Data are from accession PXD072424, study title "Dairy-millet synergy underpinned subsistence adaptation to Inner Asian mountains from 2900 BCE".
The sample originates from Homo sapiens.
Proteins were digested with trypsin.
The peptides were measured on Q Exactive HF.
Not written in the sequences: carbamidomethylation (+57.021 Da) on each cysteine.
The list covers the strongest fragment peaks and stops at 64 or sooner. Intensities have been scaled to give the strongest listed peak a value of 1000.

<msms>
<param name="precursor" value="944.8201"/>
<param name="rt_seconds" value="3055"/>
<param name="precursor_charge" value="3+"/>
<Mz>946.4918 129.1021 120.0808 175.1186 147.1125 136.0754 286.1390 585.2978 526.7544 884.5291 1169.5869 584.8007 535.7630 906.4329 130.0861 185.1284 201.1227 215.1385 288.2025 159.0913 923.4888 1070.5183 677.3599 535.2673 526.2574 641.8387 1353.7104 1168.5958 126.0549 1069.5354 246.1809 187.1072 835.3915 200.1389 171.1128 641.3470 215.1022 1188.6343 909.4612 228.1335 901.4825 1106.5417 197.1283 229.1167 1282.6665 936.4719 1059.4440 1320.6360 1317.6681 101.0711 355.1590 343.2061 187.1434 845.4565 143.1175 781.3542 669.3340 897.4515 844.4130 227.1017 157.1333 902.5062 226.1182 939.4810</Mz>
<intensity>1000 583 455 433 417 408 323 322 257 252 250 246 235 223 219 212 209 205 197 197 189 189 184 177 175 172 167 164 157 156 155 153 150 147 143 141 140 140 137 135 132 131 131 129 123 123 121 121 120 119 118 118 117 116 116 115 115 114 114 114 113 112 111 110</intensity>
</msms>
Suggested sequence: no reliable match
Precursor neutral mass: 2831.438 Da